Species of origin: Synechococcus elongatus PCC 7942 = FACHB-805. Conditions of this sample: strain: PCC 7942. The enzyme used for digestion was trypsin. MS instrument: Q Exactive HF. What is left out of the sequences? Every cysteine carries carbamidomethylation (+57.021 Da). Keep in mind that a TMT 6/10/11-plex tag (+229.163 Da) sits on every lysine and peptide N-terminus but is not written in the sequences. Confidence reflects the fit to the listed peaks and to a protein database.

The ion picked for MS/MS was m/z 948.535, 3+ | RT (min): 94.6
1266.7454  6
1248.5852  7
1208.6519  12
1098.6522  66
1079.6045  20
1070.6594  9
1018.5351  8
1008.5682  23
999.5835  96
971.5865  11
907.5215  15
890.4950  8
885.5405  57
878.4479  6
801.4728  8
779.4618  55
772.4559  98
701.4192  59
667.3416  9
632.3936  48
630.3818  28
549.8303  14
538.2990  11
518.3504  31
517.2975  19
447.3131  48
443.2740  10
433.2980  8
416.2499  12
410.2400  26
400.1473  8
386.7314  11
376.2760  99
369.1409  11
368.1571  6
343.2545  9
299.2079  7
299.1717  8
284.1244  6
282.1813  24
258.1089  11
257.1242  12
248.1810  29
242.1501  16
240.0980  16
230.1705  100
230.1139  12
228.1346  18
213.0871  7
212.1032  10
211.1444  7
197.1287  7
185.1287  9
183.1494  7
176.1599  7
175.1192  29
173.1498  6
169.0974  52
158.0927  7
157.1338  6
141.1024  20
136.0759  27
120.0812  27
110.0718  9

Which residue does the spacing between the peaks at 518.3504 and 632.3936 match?
The gap equals 114.0432 and corresponds to asparagine (N), which has a residue mass of 114.0429.

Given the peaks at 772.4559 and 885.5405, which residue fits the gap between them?
They sit 113.0846 apart, and that matches leucine or isoleucine (L/I) (residue mass 113.0841).

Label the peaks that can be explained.
376.2760: y(1)
447.3131: y(2)
518.3504: y(3)
632.3936: y(4)
779.4618: y(5)
907.5215: y(6)
1008.5682: y(7)
1079.6045: y(8)
1208.6519: y(9)
416.2499: b(1)
517.2975: b(2)
630.3818: b(3)
701.4192: b(4)
772.4559: b(5)
885.5405: b(6)
999.5835: b(7)
1098.6522: b(8)
1266.7454: b(10)
890.4950: y(6)-NH3
971.5865: a(7)
1070.6594: a(8)
141.1024: internal PA-CO
157.1338: internal LA-CO
169.0974: internal PA
185.1287: internal LA
197.1287: internal VP
212.1032: internal TQ-H2O
228.1346: internal LN
230.1139: internal TQ
240.0980: internal QE-H2O
242.1501: internal LQ
257.1242: internal QQ
258.1089: internal QE
282.1813: internal PAL
299.1717: internal ALN
410.2400: internal PALQ
538.2990: internal PALQQ
667.3416: internal PALQQE
120.0812: immonium F
230.1705: cleaved tag

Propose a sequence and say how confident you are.
WTLAALNVPALQQEATQFNAAK (prob. 99%)

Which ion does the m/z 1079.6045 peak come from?
Ion: y(8). m/z: 1079.6045. Corresponds to the last 8 residues (ATQFNAAK), charge 1+.

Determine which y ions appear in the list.
y1, y2, y3, y4, y5, y6, y7, y8 and y9.